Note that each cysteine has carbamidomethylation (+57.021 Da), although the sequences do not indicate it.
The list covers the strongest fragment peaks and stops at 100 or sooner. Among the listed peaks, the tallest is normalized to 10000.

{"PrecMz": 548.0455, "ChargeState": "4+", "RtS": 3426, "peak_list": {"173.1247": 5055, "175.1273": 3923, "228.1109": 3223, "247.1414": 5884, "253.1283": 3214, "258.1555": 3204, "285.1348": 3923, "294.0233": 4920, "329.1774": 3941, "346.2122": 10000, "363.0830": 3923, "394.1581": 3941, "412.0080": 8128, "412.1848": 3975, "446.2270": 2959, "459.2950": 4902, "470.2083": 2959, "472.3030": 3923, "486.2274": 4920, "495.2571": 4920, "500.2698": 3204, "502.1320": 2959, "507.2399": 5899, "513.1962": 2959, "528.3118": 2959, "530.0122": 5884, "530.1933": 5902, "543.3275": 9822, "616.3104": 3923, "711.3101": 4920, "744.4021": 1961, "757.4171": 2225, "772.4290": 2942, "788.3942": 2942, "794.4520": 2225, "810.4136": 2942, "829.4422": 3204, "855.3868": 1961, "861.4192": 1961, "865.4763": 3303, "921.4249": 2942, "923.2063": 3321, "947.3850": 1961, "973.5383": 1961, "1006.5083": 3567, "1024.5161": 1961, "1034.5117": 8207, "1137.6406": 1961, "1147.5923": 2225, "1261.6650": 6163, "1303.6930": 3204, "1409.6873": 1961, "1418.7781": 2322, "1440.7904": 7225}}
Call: HLHQQYNLLNVGQTPTGIR, high
Elemental formula: C96H153N31O28 | Monoisotopic mass: 2188.1501 Da | Error: +1.3 ppm | Explained intensity: 17% | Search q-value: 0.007 | Neutral mass: 2188.153 Da
What each peak is:
543.3275	y5+
772.4290	y7+
829.4422	y8+
921.4249	b7+
1034.5117	b8+
1147.5923	b9+
1261.6650	b10+
1137.6406	y11-H2O+

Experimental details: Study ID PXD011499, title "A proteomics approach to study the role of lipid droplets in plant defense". The sample under study is from Arabidopsis thaliana. Cleavage enzyme: trypsin. Which instrument? TripleTOF 5600.